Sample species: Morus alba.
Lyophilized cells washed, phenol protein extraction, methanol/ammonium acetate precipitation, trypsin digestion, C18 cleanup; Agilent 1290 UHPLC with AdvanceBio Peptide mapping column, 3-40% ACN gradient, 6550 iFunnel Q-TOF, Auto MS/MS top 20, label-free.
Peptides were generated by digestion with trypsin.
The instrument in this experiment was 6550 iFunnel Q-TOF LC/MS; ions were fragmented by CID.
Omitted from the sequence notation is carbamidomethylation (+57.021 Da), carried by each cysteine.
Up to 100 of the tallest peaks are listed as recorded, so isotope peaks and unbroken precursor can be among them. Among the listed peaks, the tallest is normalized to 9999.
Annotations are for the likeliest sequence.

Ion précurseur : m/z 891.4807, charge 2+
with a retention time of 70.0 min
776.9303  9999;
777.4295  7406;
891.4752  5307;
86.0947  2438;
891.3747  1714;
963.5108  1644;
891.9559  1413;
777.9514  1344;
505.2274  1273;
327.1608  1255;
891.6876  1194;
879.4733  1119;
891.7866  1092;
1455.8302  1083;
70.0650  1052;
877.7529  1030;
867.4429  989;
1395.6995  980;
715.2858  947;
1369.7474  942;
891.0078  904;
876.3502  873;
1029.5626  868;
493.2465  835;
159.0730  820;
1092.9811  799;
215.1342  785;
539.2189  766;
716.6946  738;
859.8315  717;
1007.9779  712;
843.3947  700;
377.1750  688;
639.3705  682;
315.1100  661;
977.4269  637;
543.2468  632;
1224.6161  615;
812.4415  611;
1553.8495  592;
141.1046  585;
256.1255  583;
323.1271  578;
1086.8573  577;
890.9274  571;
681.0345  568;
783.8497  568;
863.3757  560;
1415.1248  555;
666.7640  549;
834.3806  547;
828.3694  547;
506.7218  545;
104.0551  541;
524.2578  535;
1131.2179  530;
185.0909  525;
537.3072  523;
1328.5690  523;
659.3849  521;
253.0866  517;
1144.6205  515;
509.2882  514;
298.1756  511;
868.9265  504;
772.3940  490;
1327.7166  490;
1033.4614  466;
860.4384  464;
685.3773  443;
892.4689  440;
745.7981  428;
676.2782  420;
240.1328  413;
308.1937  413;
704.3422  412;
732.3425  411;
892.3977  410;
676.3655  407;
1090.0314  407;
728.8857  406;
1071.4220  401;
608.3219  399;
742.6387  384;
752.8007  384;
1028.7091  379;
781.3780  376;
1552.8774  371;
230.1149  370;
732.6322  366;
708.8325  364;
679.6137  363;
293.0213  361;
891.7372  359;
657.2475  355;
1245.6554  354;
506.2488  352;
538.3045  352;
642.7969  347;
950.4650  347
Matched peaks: y14^2 776.9303; y14^2 13C 777.4295; precursor^2 891.4752; imm L/I 86.0947; b10 963.5108; b4 327.1608; imm P 70.0650; y9 1029.5626; y15^2 812.4415; b6 537.3072; y10 1144.6205; internal AAP 240.1328; y14 1552.8774; b3 230.1149; y11 1245.6554
Rank 1: SAAPPLTDPITLTVEEK
P(correct): 0.90
Calculated mass: 1780.9458 Da; Precursor error: +0.6 ppm; Share of listed intensity explained: 38%; Bonds covered: 7 of 16; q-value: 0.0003; From protein: Coatomer subunit delta (L484_018509, W9SBM6); Observed mass: 1780.947 Da; Residues whose order the peaks leave open: S1-A2, P5-L6, P9-I10, T11-K17